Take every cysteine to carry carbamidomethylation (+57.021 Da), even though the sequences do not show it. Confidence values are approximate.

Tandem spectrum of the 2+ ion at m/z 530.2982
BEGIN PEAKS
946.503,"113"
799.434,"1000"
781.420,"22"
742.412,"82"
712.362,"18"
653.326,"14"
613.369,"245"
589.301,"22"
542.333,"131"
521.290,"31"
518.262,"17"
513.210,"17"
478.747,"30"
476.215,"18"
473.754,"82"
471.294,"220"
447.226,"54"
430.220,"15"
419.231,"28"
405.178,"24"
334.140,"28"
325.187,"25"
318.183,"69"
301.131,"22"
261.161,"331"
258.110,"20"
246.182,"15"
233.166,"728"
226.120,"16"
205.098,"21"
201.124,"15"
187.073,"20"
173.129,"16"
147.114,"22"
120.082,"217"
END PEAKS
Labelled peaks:
m/z 147.11: y1 +K
m/z 246.18: y2 +V
m/z 471.29: y4 +PQ
m/z 542.33: y5 +A
m/z 613.37: y6 +A
m/z 742.41: y7 +E
m/z 799.43: y8 +G
m/z 946.50: y9 +F
m/z 473.75: y9++
m/z 261.16: b2 +LF
m/z 318.18: b3 +G
m/z 447.23: b4 +E
m/z 518.26: b5 +A
m/z 589.30: b6 +A
m/z 781.42: y8-H2O
m/z 233.17: a2
m/z 419.23: a4
m/z 521.29: p-H2O++
m/z 187.07: GE internal
m/z 205.10: FG internal
m/z 226.12: PQ internal
m/z 258.11: GEA internal
m/z 325.19: PQV internal
m/z 334.14: FGE internal
m/z 405.18: FGEA internal
m/z 120.08: F immonium
Putative peptide: LFGEAAPQVK (secure)
Chemical formula: C49H78N12O14
Monoisotopic mass: 1058.5760 Da
Precursor mass error: +5.5 ppm
Source protein: Coiled-coil domain-containing protein 120 (CCDC120, Q96HB5)
Protein's organism: Homo sapiens

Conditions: The sample was taken from Homo sapiens. Acquired with HCD fragmentation.